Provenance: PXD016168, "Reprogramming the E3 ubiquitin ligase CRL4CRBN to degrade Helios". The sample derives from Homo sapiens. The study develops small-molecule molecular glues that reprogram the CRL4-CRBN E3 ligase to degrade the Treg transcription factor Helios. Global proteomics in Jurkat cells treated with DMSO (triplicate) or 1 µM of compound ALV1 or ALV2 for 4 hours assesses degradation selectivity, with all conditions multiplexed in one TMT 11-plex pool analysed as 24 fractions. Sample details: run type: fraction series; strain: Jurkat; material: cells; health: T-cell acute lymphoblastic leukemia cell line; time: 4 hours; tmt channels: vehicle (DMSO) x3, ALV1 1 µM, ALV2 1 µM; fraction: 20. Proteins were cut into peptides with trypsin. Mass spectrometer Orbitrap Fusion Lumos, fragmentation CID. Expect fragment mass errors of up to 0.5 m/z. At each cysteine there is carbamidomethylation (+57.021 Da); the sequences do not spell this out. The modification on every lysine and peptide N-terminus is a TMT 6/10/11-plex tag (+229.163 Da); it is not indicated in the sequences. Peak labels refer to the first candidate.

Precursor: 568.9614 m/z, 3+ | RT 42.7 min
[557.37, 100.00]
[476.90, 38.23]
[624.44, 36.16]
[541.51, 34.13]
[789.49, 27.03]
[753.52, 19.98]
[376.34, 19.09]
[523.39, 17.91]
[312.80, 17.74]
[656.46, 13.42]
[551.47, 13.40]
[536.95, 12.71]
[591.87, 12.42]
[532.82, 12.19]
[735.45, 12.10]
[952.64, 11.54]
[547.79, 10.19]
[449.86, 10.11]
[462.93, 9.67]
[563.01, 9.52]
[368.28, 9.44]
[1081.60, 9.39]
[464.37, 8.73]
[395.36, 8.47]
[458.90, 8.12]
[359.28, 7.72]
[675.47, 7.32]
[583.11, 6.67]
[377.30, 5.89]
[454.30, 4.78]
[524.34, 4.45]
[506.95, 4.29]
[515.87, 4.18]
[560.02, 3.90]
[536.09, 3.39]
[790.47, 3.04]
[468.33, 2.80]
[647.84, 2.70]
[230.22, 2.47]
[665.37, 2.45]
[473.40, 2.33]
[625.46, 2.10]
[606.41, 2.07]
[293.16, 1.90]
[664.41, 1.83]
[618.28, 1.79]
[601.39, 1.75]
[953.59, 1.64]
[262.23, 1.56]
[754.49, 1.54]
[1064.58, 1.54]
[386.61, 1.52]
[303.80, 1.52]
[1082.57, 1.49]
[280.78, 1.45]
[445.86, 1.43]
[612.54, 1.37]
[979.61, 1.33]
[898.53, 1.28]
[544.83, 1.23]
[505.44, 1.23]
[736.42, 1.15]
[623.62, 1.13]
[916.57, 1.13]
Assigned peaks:
  376.34 y1
  523.39 y2
  624.44 y3
  312.80 y3(2+)
  753.52 y4
  916.57 y5
  458.90 y5(2+)
  515.87 y6(2+)
  464.37 b2
  675.47 b4
  789.49 b5
  395.36 b5(2+)
  952.64 b6
  476.90 b6(2+)
  1081.60 b7
  541.51 b7(2+)
  591.87 b8(2+)
  665.37 b9(2+)
  359.28 y1-17
  606.41 y3-18
  735.45 y4-18
  449.86 y5-18(2+)
  506.95 y6-18(2+)
  656.46 b9-18(2+)
  563.01 p-18(3+)
  524.34 y2 iso1
  625.46 y3 iso1
  736.42 y4-18 iso1
  754.49 y4 iso1
  790.47 b5 iso1
  953.59 b6 iso1
  1082.57 b7 iso1
Matches:
1. AYPNNYETM[+15.9949]K: 0.99
Elemental formula: C70[13C]8H119N15[15N]2O23S
Calculated mass: 1703.8595 Da
Mass error: +1.7 ppm
Matched intensity: 61%
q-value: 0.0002
Protein match: RNA polymerase-associated protein CTR9 homolog (CTR9, Q6PD62)
Position in protein: 370-379
Protein's organism: Homo sapiens
Neutral mass: 1703.862 Da
Order not fixed by the main ion series: A1-Y2, P3-N4